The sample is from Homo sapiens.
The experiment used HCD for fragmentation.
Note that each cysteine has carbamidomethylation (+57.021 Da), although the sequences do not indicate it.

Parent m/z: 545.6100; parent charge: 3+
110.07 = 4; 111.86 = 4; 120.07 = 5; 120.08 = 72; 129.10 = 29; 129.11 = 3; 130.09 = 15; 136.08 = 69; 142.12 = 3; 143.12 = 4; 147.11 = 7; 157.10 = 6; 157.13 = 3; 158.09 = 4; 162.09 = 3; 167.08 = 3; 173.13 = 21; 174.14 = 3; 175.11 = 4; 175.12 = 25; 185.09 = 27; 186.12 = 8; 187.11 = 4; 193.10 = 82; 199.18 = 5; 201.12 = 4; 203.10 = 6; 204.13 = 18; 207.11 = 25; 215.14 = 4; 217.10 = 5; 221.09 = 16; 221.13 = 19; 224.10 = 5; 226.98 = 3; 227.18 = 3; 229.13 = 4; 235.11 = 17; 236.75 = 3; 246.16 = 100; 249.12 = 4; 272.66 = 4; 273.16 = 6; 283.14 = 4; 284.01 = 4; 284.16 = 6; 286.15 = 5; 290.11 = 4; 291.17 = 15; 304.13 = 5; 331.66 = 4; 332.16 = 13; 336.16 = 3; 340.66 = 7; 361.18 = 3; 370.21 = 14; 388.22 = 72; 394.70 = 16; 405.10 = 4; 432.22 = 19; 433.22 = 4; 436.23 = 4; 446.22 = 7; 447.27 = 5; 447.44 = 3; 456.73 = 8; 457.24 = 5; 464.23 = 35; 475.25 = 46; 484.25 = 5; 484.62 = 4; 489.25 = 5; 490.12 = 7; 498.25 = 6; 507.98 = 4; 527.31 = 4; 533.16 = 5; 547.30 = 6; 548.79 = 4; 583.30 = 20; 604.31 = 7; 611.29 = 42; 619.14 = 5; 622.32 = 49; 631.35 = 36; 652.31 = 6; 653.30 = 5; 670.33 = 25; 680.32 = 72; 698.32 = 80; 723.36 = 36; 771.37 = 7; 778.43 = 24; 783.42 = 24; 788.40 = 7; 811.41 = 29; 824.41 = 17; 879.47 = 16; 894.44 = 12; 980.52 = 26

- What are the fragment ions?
  y1 +K = 147.11 | y2 +G = 204.13 | y3 +S = 291.17 | y4 +P = 388.22 | y5 +S = 475.25 | y6 +F = 622.32 | y7 +T = 723.36 | y8 +T = 824.41 | b4 = 464.23 | b5 +F = 611.29 | b6 +S = 698.32 | b7 +L = 811.41 | b8^2 +T = 456.73 | y1-H2O = 129.10 | y1-NH3 = 130.09 | y2-H2O = 186.12 | y2-NH3 = 187.11 | y3-H2O = 273.16 | y4-H2O = 370.21 | y5-H2O = 457.24 | y6-H2O = 604.31 | b4-H2O = 446.22 | b4-NH3^2 = 224.10 | b6-H2O = 680.32 | b6-H2O^2 = 340.66 | b8-H2O = 894.44 | b9-H2O^2 = 498.25 | a4 = 436.23 | a5 = 583.30 | a6 = 670.33 | a7 = 783.42 | SP-CO internal = 157.10 | SP-H2O internal = 167.08 | SL-CO internal = 173.13 | TT-CO internal = 175.11 | SP internal = 185.09 | GY-CO internal = 193.10 | SL internal = 201.12 | TT internal = 203.10 | SF-CO internal = 207.11 | LT internal = 215.14 | SF-H2O internal = 217.10 | GY internal = 221.09 | TF-CO internal = 221.13 | SF internal = 235.11 | TF internal = 249.12 | FSP internal = 332.16 | imm F = 120.08 | imm Y = 136.08

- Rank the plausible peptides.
  RGYSFSLTTFSPSGK 0.99

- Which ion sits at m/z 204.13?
  The ion y2 gives the peak at m/z 204.13; it corresponds to the last 2 residues (GK), charge 1+.

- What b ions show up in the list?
  b4, b5, b6, b7 and b8.

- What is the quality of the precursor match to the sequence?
  The theoretical m/z is 545.6106, which gives an error of -1.1 ppm.